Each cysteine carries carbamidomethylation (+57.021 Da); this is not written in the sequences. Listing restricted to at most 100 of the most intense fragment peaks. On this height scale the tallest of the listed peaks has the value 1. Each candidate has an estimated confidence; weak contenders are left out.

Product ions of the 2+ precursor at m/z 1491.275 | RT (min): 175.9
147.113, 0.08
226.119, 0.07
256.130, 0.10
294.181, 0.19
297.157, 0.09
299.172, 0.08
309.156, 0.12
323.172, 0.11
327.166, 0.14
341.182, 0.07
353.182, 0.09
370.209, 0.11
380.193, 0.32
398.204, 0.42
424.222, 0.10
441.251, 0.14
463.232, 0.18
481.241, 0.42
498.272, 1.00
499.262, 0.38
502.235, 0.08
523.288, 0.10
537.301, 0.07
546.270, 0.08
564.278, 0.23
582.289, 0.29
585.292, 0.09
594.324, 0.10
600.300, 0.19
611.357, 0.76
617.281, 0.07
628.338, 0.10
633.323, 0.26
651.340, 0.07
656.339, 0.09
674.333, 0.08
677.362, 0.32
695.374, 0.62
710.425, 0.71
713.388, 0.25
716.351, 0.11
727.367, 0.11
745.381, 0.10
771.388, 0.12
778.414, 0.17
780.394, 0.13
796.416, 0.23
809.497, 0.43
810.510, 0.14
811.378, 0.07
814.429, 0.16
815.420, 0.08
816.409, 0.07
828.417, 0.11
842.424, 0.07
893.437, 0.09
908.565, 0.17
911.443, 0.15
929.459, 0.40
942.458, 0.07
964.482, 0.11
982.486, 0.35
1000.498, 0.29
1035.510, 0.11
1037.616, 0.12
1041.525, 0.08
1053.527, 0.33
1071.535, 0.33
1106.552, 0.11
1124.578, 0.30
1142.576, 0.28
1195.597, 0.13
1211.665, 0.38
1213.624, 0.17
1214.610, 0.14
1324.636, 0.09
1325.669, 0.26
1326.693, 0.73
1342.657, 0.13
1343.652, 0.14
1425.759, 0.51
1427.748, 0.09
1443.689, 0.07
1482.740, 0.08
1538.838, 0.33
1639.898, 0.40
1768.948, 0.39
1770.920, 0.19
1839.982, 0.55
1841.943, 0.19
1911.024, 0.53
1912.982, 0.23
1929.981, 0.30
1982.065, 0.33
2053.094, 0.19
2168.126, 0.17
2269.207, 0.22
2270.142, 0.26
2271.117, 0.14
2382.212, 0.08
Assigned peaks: {"498.272": "y4", "611.357": "y5", "1326.693": "y12", "710.425": "y6", "695.374": "b8-H2O", "1839.982": "y17", "1911.024": "y18", "1425.759": "y13", "809.497": "y7", "398.204": "b5", "481.241": "b6-H2O", "1639.898": "y15", "929.459": "b10", "1768.948": "y16", "1211.665": "y11", "982.486": "b11-H2O", "1053.527": "b12-H2O", "1538.838": "y14", "1982.065": "y19", "1071.535": "b12", "380.193": "b5-H2O", "1124.578": "b13-H2O", "582.289": "b7-H2O", "1000.498": "b11", "1142.576": "b13", "713.388": "b8", "796.416": "b9-H2O", "600.300": "b7", "294.181": "y2", "2053.094": "y20", "2168.126": "y21", "1213.624": "b14", "908.565": "y8", "814.429": "b9", "911.443": "b10-H2O", "1343.652": "b15 isotope", "441.251": "y3", "327.166": "b4", "1342.657": "b15", "1195.597": "b14-H2O", "309.156": "b4-H2O", "1037.616": "y9", "370.209": "a5", "424.222": "y3-NH3", "256.130": "b3", "594.324": "y5-NH3", "297.157": "internal GPAA", "1324.636": "b15-H2O", "299.172": "a4", "147.113": "y1", "2382.212": "y23", "1482.740": "precursor-NH3(2+)", "1443.689": "b16", "341.182": "internal PAAT", "226.119": "internal GPA"}
Leading candidate: TGPAATTLTDAAAAETLVDSSEVVVIGFFK
Assignment confidence: 99%
Modifications: none | Intensity explained: 71% | Source protein: Protein disulfide-isomerase (P4HB, P09102) | Location: 138-167 | Organism: Gallus gallus | Precursor neutral mass: 2980.535 Da | Stretches of unproven order: T1-P3

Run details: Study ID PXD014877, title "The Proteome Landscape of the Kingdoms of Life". Experimental condition: organism: Gallus gallus; fraction: high-pH fraction 7. The proteins had been digested by trypsin. Precursors were fragmented using HCD; instrument: Q Exactive.